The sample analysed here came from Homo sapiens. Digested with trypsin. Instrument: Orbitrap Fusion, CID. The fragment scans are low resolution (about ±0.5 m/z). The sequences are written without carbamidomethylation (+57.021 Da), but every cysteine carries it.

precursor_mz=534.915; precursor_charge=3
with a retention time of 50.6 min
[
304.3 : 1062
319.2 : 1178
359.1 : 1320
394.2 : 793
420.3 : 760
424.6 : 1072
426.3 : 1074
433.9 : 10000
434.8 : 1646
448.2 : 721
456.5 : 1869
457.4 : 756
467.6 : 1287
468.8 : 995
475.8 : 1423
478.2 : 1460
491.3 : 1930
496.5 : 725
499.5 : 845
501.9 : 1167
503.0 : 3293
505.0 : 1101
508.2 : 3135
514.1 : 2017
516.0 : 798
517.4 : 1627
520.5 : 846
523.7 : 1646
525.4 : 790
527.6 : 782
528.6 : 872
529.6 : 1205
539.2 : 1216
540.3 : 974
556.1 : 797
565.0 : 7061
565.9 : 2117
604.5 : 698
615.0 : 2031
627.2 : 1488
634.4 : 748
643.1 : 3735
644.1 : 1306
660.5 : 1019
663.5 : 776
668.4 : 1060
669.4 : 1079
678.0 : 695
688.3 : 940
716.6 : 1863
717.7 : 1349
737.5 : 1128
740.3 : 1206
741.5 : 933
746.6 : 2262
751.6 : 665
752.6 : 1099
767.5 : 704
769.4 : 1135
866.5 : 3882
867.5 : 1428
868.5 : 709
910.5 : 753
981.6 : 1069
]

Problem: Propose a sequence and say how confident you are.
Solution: GNM[+15.9949]GVFDPTEIHNR, almost certain

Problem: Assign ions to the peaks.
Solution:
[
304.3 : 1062 ?
319.2 : 1178 b3
359.1 : 1320 b4-NH3
394.2 : 793 ?
420.3 : 760 ?
424.6 : 1072 ?
426.3 : 1074 y3
433.9 : 10000 y7^2+
434.8 : 1646 ?
448.2 : 721 ?
456.5 : 1869 ?
457.4 : 756 ?
467.6 : 1287 ?
468.8 : 995 ?
475.8 : 1423 ?
478.2 : 1460 ?
491.3 : 1930 y8^2+
496.5 : 725 ?
499.5 : 845 ?
501.9 : 1167 ?
503.0 : 3293 ?
505.0 : 1101 ?
508.2 : 3135 ?
514.1 : 2017 ?
516.0 : 798 y13^3+
517.4 : 1627 ?
520.5 : 846 ?
523.7 : 1646 ?
525.4 : 790 ?
527.6 : 782 ?
528.6 : 872 ?
529.6 : 1205 ?
539.2 : 1216 y4
540.3 : 974 ?
556.1 : 797 ?
565.0 : 7061 y9^2+
565.9 : 2117 ?
604.5 : 698 ?
615.0 : 2031 ?
627.2 : 1488 ?
634.4 : 748 ?
643.1 : 3735 y11^2+
644.1 : 1306 ?
660.5 : 1019 ?
663.5 : 776 ?
668.4 : 1060 y5
669.4 : 1079 ?
678.0 : 695 ?
688.3 : 940 ?
716.6 : 1863 y12^2+
717.7 : 1349 ?
737.5 : 1128 ?
740.3 : 1206 ?
741.5 : 933 ?
746.6 : 2262 ?
751.6 : 665 ?
752.6 : 1099 ?
767.5 : 704 ?
769.4 : 1135 y6
866.5 : 3882 y7
867.5 : 1428 y7 M+1
868.5 : 709 ?
910.5 : 753 ?
981.6 : 1069 y8
]

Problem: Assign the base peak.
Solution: m/z 433.9 is labelled y7^2+, which refers to the last 7 residues (PTEIHNR), charge 2+.

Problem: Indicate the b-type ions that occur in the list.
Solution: b3.

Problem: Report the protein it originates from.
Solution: Protein cornichon homolog 4 (CNIH4, Q9P003), residues 91 to 104.